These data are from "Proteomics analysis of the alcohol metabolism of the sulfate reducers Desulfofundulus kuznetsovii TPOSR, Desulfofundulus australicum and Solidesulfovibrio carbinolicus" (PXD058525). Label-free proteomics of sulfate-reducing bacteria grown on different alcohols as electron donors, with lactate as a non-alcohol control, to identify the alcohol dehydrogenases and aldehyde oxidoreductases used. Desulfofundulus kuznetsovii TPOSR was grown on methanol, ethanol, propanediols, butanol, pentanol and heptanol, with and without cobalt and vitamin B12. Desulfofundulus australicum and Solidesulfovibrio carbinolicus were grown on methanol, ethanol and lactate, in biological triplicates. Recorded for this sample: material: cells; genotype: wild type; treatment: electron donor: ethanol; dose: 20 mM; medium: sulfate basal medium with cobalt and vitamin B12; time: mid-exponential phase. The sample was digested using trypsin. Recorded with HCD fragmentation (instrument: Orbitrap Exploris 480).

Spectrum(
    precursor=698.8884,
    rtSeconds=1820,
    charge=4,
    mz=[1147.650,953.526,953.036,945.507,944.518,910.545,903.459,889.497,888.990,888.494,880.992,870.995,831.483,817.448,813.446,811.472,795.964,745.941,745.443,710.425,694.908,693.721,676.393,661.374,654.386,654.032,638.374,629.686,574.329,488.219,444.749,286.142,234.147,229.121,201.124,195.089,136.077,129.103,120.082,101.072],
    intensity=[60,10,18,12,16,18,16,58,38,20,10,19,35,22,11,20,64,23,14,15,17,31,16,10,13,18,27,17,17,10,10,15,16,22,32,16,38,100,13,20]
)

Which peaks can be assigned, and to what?
y2 +SK (234.15); y6 (676.39); y10 (1147.65); y10 2+ (574.33); y11 2+ +K (638.37); y12 2+ +I (694.91); y13 2+ +T (745.44); y14 2+ +T (795.96); y15 2+ +A (831.48); y16 2+ +D (888.99); y17 2+ +Q (953.04); b2 +VE (229.12); b6 (654.39); b7 +Y (817.45); b8 +A (888.49); b8 2+ (444.75); y1-H2O (129.10); y17-NH3 2+ (944.52); a2 (201.12); imm Q (101.07); imm F (120.08); imm Y (136.08); y13 2+ M+1 (745.94); y16 2+ M+1 (889.50)

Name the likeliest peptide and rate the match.
VEKPLSYAQDATTIKPQFVVETISK (confidence 99%)
Likely interfering peptide: ADVAMVTPDLPLR (2+, m/z 699.38): b3 (286.14); b5 (488.22); y6 (710.43); y7 (811.47); y8 (910.55)